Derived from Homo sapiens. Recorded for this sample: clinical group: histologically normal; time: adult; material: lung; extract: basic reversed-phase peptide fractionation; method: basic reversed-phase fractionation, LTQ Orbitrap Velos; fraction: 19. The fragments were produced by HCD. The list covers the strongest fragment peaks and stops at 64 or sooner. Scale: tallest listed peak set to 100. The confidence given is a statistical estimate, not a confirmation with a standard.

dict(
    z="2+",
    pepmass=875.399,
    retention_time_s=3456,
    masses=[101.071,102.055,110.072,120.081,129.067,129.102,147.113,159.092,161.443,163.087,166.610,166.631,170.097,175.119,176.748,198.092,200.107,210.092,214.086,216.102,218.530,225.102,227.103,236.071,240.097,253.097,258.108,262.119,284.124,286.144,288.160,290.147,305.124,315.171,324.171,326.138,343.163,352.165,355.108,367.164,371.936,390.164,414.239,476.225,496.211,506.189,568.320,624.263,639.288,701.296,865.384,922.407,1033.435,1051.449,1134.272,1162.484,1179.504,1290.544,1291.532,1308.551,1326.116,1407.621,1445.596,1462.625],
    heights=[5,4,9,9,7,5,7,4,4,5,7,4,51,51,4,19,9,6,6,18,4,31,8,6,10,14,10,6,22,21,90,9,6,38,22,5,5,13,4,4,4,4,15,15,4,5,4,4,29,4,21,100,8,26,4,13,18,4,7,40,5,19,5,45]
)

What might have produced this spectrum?
RWVEQEGPEYWDR 90%

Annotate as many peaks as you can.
{"y1 +R": 175.119, "y2 +D": 290.147, "y3 +W": 476.225, "y4 +Y": 639.288, "y6 +PE": 865.384, "y7 +G": 922.407, "y8 +E": 1051.449, "y9 +Q": 1179.504, "y10 +E": 1308.551, "y11 +V": 1407.621, "y8-H2O": 1033.435, "y9-NH3": 1162.484, "y10-H2O": 1290.544, "y10-NH3": 1291.532, "int. EGP": 284.124, "int. PEY": 390.164, "Q immonium": 101.071, "E immonium": 102.055, "W immonium": 159.092}

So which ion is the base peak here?
The annotation at m/z 922.407 is y7, which stands for the last 7 residues (GPEYWDR), charge 1+.

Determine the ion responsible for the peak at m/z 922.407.
m/z 922.407 is y7: the last 7 residues (GPEYWDR), charge 1+.

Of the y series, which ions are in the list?
y1, y2, y3, y4, y6, y7, y8, y9, y10 and y11.